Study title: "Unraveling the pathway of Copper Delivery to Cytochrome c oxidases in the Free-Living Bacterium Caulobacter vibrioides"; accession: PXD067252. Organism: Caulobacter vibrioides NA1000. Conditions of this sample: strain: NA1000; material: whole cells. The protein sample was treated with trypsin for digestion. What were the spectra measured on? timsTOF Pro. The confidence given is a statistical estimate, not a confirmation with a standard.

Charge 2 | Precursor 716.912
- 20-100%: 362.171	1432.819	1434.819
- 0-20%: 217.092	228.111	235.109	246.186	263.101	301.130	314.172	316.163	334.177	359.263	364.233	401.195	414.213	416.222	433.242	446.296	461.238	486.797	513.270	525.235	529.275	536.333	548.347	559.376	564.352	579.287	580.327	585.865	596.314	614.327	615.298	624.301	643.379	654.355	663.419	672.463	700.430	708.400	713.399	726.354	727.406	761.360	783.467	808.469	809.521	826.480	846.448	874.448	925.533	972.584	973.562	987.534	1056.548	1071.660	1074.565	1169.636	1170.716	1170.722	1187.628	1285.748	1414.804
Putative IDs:
* FDVVYHLLSLVK | very high
Mods: none; Elemental formula: C70H109N15O17; Share of listed intensity explained: 80%; Cleavages seen: 10 of 11; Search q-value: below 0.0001; Protein's organism: Caulobacter vibrioides
What each peak is:
a2+: 235.109
b2+: 263.101
internal-YH: 301.130
internal-DVV: 314.172
a3+: 334.177
y3+: 359.263
b3+: 362.171
internal-HLL: 364.233
internal-YHL: 414.213
a4+: 433.242
y4+: 446.296
b4+: 461.238
y8++: 486.797
y9++: 536.333
y5+: 559.376
y10++: 585.865
b5+: 624.301
y11++: 643.379
y6+: 672.463
p-NH3++: 708.400
b6+: 761.360
y7+: 809.521
a7+: 846.448
b7+: 874.448
y8+: 972.584
b8+: 987.534
b9-H2O+: 1056.548
y9+: 1071.660
b9+: 1074.565
b10-H2O+: 1169.636
y10+: 1170.722
b10+: 1187.628
y11+: 1285.748
p+: 1432.819